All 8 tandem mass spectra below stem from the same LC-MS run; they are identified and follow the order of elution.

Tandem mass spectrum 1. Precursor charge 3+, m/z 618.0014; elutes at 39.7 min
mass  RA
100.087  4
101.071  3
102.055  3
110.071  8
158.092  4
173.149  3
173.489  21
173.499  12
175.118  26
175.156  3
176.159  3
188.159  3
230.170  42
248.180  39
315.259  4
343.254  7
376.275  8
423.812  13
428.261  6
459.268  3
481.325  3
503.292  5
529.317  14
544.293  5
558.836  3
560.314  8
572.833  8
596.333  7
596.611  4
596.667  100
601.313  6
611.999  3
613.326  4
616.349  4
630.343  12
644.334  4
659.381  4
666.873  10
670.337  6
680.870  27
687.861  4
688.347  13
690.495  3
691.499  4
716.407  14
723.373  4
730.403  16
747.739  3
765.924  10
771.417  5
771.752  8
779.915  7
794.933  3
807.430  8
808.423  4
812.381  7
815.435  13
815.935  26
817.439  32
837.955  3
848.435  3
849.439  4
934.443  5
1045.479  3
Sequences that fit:
- [TMT6plex]-LADK[TMT6plex]EESEVAM[Oxidation]R 0.99
PTMs: a TMT 6/10/11-plex tag on the N-terminus, a TMT 6/10/11-plex tag on K4 and oxidation on M11
Theoretical neutral mass: 1850.9814 Da
Precursor mass error: +0.5 ppm
Share of listed intensity explained: 43%
Bond coverage: 8 of 11
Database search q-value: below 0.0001
Peak labels:
596.67,prec-64^3
230.17,whole tag
680.87,b8^2
175.12,y1
730.40,b9^2
529.32,b3
765.92,b10^2
572.83,b6^2
343.25,b1
428.26,y4-64
644.33,y6-64
616.35,b7^2
315.26,a1
158.09,y1-17
102.06,Imm-E
612.00,prec-18^3
Likely co-fragmented peptide: [TMT6plex]-DAQGSVQC[Carbamidomethyl]DVTGQVR [z=3] - y4 459.27, b3 544.29, y5 560.31, b4 601.31, y6 659.38, b5 688.35, y8 934.44

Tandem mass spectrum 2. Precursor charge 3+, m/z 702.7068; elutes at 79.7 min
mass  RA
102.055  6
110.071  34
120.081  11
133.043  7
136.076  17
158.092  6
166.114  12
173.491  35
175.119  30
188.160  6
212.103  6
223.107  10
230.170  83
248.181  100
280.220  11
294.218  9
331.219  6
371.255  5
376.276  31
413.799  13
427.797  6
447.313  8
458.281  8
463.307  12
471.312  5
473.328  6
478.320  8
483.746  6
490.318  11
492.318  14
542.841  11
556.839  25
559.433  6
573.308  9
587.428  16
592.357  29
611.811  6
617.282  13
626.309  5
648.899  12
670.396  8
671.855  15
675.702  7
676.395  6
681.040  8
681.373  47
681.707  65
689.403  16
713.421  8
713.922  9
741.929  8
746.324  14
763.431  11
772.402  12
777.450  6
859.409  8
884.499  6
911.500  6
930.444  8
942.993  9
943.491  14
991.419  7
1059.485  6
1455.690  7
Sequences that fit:
- [TMT6plex]-K[TMT6plex]PGLEEAIEGAC[Carbamidomethyl]AM[Oxidation]R 0.99
PTMs: a TMT 6/10/11-plex tag on the N-terminus, a TMT 6/10/11-plex tag on K1, carbamidomethylation on C12 and oxidation on M14
Theoretical neutral mass: 2105.1015 Da
Precursor mass error: -1.4 ppm
Share of listed intensity explained: 47%
Bond coverage: 11 of 14
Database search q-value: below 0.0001
Peak labels:
230.17,whole tag
681.71,prec-64^3 iso1
681.37,prec-64^3
175.12,y1
592.36,b7^2
556.84,b6^2
587.43,b1
746.32,y7-64
492.32,b5^2
617.28,y6-64
648.90,b8^2
294.22,b1^2
713.92,b9^2 iso1
859.41,y8-64
741.93,b10^2
930.44,y9-64
713.42,b9^2
133.04,Imm-C(cam)
1455.69,y14-64
1059.49,y10-64
427.80,b4^2
102.06,Imm-E
158.09,y1-17
559.43,a1
777.45,b11^2
371.26,b3^2

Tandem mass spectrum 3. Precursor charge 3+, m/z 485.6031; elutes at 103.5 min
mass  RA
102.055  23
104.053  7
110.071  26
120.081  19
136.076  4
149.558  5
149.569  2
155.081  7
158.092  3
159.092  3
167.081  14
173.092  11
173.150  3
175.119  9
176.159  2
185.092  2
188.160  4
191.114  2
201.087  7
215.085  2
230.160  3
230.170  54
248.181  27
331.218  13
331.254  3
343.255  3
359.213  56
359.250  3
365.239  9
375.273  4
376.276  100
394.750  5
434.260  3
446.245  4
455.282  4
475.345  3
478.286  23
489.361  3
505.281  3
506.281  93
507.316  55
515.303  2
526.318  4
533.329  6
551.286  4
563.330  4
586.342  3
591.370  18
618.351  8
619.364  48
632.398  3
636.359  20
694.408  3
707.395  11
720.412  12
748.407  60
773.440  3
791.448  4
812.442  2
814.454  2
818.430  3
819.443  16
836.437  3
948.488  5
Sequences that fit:
- [TMT6plex]-EFIEAEMK[TMT6plex] 0.99
PTMs: a TMT 6/10/11-plex tag on the N-terminus and a TMT 6/10/11-plex tag on K8
Theoretical neutral mass: 1453.7892 Da
Precursor mass error: -1.2 ppm
Share of listed intensity explained: 77%
Bond coverage: 7 of 7
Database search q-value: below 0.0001
Peak labels:
376.28,y1
506.28,b2
748.41,b4
359.21,b1
507.32,y2
230.17,whole tag
619.36,b3
102.06,Imm-E
478.29,a2
636.36,y3
120.08,Imm-F
591.37,a3
819.44,b5
331.22,a1
720.41,a4
173.09,internal EA-28
707.40,y4
618.35,y3-18
104.05,Imm-M
201.09,internal EA
948.49,b6
791.45,a5
836.44,y5
818.43,y5-18
359.25,y1-17

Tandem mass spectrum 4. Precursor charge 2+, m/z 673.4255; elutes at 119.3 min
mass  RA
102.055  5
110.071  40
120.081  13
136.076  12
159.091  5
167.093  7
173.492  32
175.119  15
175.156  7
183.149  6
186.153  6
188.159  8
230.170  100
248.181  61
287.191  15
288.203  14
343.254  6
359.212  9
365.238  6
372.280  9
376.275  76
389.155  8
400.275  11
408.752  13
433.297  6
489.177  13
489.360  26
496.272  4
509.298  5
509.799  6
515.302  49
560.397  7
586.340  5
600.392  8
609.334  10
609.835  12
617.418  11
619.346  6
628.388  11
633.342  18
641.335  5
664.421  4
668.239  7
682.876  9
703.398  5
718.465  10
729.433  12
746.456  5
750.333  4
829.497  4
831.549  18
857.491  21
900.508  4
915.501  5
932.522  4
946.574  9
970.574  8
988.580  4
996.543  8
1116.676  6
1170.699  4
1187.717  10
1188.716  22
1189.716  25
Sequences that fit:
- [TMT6plex]-GIDLTQIK[TMT6plex] 0.99
PTMs: a TMT 6/10/11-plex tag on the N-terminus and a TMT 6/10/11-plex tag on K8
Theoretical neutral mass: 1344.8382 Da
Precursor mass error: -1.3 ppm
Share of listed intensity explained: 45%
Bond coverage: 7 of 7
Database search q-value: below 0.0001
Peak labels:
230.17,whole tag
376.28,y1
515.30,b3
489.36,y2
857.49,b6
831.55,y5
287.19,b1
729.43,b5
628.39,b4
400.28,b2
617.42,y3
718.47,y4
372.28,a2
946.57,y6
970.57,b7
600.39,y3-17
664.42,prec-18^2
829.50,a6

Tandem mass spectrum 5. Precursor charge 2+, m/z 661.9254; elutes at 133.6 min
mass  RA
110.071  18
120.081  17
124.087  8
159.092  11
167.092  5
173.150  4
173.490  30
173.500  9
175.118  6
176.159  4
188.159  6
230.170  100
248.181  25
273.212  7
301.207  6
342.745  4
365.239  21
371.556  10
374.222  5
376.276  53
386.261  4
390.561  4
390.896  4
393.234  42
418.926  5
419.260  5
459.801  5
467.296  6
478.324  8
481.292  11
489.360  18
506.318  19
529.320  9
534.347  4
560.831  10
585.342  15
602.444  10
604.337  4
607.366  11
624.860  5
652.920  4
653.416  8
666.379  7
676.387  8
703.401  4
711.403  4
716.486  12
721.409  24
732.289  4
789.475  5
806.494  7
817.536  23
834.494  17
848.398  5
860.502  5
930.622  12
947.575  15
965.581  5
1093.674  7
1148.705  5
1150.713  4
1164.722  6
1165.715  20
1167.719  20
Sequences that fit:
- [TMT6plex]-YITNLLK[TMT6plex] 0.98
PTMs: a TMT 6/10/11-plex tag on the N-terminus and a TMT 6/10/11-plex tag on K7
Theoretical neutral mass: 1321.8375 Da
Precursor mass error: -1.0 ppm
Share of listed intensity explained: 52%
Bond coverage: 6 of 6
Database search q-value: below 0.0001
Peak labels:
230.17,whole tag
376.28,y1
393.23,b1
721.41,b4
817.54,y5
365.24,a1
506.32,b2
489.36,y2
834.49,b5
947.58,b6
930.62,y6
716.49,y4
607.37,b3
602.44,y3
653.42,prec-17^2
478.32,a2
806.49,a5
703.40,b4-18
652.92,prec-18^2
Likely co-fragmented peptide: [TMT6plex]-ALDFIASK[TMT6plex] [z=2] - b3 529.32, y3 534.35, b4 676.39, b5 789.48

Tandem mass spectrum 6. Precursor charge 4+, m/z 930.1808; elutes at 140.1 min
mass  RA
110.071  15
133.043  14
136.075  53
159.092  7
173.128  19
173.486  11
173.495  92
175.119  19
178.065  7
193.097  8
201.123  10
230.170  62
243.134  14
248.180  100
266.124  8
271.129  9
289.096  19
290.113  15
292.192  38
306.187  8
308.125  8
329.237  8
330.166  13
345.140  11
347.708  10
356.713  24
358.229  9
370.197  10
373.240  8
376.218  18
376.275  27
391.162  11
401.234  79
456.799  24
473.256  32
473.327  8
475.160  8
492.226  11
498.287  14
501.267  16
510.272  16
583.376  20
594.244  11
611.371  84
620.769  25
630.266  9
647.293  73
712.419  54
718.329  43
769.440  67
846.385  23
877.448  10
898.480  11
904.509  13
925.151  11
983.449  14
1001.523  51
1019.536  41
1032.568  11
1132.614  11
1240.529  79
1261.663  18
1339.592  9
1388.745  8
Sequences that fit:
- [TMT6plex]-GNPITGYSIELC[Carbamidomethyl]QGESEQWVPC[Carbamidomethyl]HQAPGGTC[Carbamidomethyl]R 0.99
PTMs: a TMT 6/10/11-plex tag on the N-terminus, carbamidomethylation on C12, carbamidomethylation on C22 and carbamidomethylation on C30
Theoretical neutral mass: 3716.6973 Da
Precursor mass error: -0.9 ppm
Share of listed intensity explained: 65%
Bond coverage: 15 of 30
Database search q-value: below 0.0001
Peak labels:
611.37,b4
401.23,b2
1240.53,y11
647.29,y6
769.44,b6
230.17,whole tag
712.42,b5
136.08,Imm-Y
1001.52,b8-18
718.33,y7
1019.54,b8
620.77,y11^2
846.39,y8
583.38,a4
175.12,y1
289.10,internal C[Carbamidomethyl]Q
173.13,internal SI-28
1261.66,b10
290.11,internal GYS-18
110.07,Imm-H
983.45,y9
243.13,internal IE
133.04,Imm-C(cam)
498.29,b3
330.17,internal SIE
492.23,y9^2
1132.61,b9
594.24,internal PC[Carbamidomethyl]HQA
345.14,internal SEQ
201.12,internal SI
630.27,y6-17
1339.59,y12
475.16,internal C[Carbamidomethyl]QGE
373.24,a2
266.12,internal HQ
308.13,internal GYS
159.09,Imm-W

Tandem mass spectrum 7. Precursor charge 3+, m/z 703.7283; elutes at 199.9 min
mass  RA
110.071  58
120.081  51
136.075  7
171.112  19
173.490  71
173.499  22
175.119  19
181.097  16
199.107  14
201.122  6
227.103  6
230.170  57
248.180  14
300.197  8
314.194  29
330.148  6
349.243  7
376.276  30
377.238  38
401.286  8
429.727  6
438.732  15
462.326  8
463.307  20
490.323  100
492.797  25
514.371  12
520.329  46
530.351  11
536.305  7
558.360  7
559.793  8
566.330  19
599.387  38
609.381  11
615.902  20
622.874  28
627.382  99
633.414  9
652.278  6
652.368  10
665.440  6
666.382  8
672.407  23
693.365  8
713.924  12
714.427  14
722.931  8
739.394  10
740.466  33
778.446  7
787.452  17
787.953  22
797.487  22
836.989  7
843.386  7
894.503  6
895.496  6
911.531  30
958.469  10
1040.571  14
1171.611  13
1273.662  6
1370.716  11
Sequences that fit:
- [TMT6plex]-FLHIPTMENGPELILR 0.99
PTMs: a TMT 6/10/11-plex tag on the N-terminus
Theoretical neutral mass: 2108.1655 Da
Precursor mass error: -1.2 ppm
Share of listed intensity explained: 54%
Bond coverage: 11 of 15
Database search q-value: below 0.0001
Peak labels:
490.32,b2
627.38,b3
110.07,Imm-H
230.17,whole tag
120.08,Imm-F
599.39,a3
377.24,b1
740.47,b4
911.53,y8
314.19,b3^2
797.49,y7
175.12,y1
171.11,internal PT-28
181.10,internal PT-18
1040.57,y9
199.11,internal PT
1171.61,y10
514.37,y4
462.33,a2
401.29,y3
349.24,a1
227.10,internal PE
894.50,y8-17
330.15,internal PTM

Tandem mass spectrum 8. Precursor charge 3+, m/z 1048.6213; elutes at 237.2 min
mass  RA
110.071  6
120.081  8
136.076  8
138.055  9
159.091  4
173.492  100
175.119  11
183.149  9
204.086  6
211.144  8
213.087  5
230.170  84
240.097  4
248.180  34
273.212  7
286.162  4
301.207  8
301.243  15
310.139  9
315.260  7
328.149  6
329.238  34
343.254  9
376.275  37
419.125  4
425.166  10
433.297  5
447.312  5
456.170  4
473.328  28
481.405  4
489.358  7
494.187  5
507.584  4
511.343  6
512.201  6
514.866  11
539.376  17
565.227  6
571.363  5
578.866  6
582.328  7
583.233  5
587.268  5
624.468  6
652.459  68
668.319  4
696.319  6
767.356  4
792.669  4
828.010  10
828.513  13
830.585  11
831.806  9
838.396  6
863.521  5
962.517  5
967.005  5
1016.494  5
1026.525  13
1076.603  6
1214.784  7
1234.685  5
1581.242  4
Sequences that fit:
- [TMT6plex]-VPLLPPDDSALAAPTEIADVVK[TMT6plex]PK[TMT6plex] 0.99
PTMs: a TMT 6/10/11-plex tag on the N-terminus, a TMT 6/10/11-plex tag on K22 and a TMT 6/10/11-plex tag on K24
Theoretical neutral mass: 3142.8462 Da
Precursor mass error: -1.3 ppm
Share of listed intensity explained: 50%
Bond coverage: 11 of 23
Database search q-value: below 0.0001
Peak labels:
230.17,whole tag
652.46,b4
376.28,y1
329.24,b1
473.33,y2
539.38,b3
301.24,a1
828.51,y11^2 iso1
830.59,y3
514.87,y5^2
425.17,internal PPDD
828.01,y11^2
310.14,internal PPD
1214.78,y7
328.15,internal PTE
512.20,internal PPDDS
624.47,a4
583.23,internal PPDDSA
1234.69,b10
863.52,y12^2

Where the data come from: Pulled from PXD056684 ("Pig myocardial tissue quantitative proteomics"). organism=Sus scrofa domesticus. Enzyme used for proteolysis: trypsin. For these measurements the instrument was Orbitrap Fusion and fragmentation was done by HCD.